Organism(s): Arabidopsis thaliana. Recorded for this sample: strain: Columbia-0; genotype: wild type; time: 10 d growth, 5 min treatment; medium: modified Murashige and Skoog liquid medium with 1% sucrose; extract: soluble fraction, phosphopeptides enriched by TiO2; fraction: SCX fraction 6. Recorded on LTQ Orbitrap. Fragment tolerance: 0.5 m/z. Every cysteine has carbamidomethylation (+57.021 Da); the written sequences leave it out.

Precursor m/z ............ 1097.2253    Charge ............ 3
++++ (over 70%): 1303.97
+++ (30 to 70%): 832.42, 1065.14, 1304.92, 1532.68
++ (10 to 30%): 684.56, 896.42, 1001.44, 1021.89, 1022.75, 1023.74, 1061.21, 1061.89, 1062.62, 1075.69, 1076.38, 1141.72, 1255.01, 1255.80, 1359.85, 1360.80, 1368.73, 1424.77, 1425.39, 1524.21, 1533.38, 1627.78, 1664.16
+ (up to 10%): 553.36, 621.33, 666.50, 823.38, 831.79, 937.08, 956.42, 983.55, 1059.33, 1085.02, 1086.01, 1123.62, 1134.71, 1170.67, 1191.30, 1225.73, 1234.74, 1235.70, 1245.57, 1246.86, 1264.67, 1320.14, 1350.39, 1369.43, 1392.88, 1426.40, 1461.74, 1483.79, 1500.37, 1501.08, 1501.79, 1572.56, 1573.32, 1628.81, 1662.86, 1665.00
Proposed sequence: IISQLEPEVLS(+79.97)PIKPADDQLSLSDLDM(+15.99)VK 98%
Modifications: phosphorylation on S11 and oxidation on M27 | Elemental formula: C141H238N33O52PS | Monoisotopic mass: 3288.6452 Da | Precursor error: +2.7 ppm | Bonds covered: 11 of 28 | Source protein: Mitogen-activated protein kinase kinase 2 (MKK2, Q9S7U9) | Organism: Arabidopsis thaliana
Peak labels:
621.33: y5
823.38: y7 +SD
1023.74: y9 +SL
1264.67: y11 +QL
1662.86: y15
896.42: y16++ +K
1001.44: y18++ +PI
1303.97: y23++
1424.77: y25++ +LE
1532.68: y27++ +SQ
1021.89: y27+++
684.56: b6
1627.78: b14
1572.56: b28++
1075.69: y19-H2O++
666.50: b6-H2O
1255.01: y22++ or y23-H3PO4++
1628.81: b14 13C